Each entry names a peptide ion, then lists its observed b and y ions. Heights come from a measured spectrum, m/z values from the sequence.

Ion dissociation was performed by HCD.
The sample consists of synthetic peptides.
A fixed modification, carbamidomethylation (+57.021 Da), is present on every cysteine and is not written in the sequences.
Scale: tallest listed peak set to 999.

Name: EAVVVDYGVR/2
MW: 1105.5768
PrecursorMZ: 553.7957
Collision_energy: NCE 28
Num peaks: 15
175.119 40 y1
201.087 390 b2
274.187 10 y2
300.155 340 b3
331.209 90 y3
354.687 20 y6(2+)
399.224 120 b4
404.222 40 y7(2+)
453.756 30 y8(2+)
494.272 290 y4
498.292 20 b5
609.299 659 y5
708.367 999 y6
807.436 619 y7
906.504 160 y8

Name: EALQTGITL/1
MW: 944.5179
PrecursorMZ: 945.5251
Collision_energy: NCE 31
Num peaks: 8
201.087 969 b2
233.150 879 y2
314.171 569 b3
442.230 500 b4
504.303 300 y5
543.277 400 b5
600.299 999 b6
713.383 310 b7

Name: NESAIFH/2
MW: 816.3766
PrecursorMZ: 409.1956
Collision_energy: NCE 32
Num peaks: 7
156.077 999 y1
244.093 110 b2
303.145 689 y2
416.229 180 y3
487.266 150 y4
574.298 130 y5
703.341 10 y6